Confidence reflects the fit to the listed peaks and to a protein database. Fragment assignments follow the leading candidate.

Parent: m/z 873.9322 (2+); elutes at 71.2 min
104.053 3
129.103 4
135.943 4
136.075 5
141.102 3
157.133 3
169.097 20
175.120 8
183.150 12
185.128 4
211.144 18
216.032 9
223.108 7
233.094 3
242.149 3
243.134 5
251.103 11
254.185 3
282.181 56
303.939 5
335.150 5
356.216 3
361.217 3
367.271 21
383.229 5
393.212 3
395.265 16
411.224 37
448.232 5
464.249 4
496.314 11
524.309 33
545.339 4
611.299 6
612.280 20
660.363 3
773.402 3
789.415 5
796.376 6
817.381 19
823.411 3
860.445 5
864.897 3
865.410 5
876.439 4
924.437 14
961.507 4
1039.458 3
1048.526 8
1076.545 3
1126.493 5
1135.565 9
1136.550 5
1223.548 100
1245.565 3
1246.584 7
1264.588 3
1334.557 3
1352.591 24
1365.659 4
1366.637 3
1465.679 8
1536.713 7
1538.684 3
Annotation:
1223.548: y10
282.181: b3
411.224: int. PAIE
524.309: b5
1352.591: y11
367.271: a4
612.280: y10++
169.097: int. PA
817.381: y14++
211.144: b2
395.265: b4
924.437: y7
183.150: a2
496.314: a5
175.120: y1
1465.679: y12
1536.713: y13
611.299: y4
796.376: y6
1126.493: y9
1136.550: b11
136.075: immonium Y
448.232: y3
865.410: precursor-NH3++
335.150: y2
243.134: int. IE
185.128: int. AI
254.185: a3
1039.458: y8
157.133: int. AI-CO
141.102: int. PA-CO
823.411: b8
Candidates, best first:
  LPAIEPSDQGQYLC(+57.02)R, 99%
PTMs: carbamidomethylation on C14
Calculated mass: 1745.8407 Da
Mass error: +5.3 ppm
Matched intensity: 77%
Backbone bonds with an ion: 13 of 14
Protein: Basement membrane-specific heparan sulfate proteoglycan core protein (Hspg2, Q05793)
Taxon: Mus musculus
Order not shown by the fragments: G10-Q11

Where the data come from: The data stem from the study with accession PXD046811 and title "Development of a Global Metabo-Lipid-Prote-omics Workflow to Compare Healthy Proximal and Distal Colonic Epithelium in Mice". The sample analysed here came from Mus musculus. Recorded for this sample: genotype: wild type; health: healthy. The sample was digested using trypsin. Setup: Q Exactive HF-X, HCD.